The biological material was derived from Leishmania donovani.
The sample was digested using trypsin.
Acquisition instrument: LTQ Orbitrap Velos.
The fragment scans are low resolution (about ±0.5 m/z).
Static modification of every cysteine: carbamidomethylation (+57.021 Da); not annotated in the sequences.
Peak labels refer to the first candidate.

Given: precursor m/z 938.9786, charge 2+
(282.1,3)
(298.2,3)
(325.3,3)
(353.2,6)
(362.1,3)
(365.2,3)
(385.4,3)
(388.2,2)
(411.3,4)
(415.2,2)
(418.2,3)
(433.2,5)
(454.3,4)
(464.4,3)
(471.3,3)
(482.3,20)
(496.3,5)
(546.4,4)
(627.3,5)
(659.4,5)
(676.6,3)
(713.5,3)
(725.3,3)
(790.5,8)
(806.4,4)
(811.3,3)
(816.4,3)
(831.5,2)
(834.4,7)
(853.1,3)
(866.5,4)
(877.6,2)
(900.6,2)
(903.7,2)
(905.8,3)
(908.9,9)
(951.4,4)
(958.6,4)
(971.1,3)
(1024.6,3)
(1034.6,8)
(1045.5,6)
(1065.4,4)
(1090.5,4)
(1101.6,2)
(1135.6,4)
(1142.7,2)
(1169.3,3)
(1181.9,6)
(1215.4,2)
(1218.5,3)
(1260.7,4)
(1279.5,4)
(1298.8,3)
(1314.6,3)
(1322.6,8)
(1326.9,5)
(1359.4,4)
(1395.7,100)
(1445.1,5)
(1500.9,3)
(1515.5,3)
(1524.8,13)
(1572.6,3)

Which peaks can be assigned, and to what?
1395.7 [y12], 482.3 [b5], 1524.8 [y13], 790.5 [y7], 1034.6 [y9], 353.2 [b4], 659.4 [y6], 433.2 [y4], 958.6 [b9], 454.3 [a5], 546.4 [y5], 1135.6 [y10], 1298.8 [y11], 362.1 [y3], 464.4 [b5-H2O], 1218.5 [b11], 325.3 [a4], 903.7 [y16(2+)], 415.2 [y4-H2O]

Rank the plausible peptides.
APALEPYTDEMLLATNK - confident

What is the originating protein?
Metallopeptidase M24 family protein (CGC21_19510, A0A504XQH2), residues 1746 to 1762; it is shared, with other genes numbering 3.

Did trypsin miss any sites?
None were missed.

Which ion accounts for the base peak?
It is y12 at m/z 1395.7: the last 12 residues (PYTDEMLLATNK), charge 1+.

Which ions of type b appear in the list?
b4, b5, b9 and b11.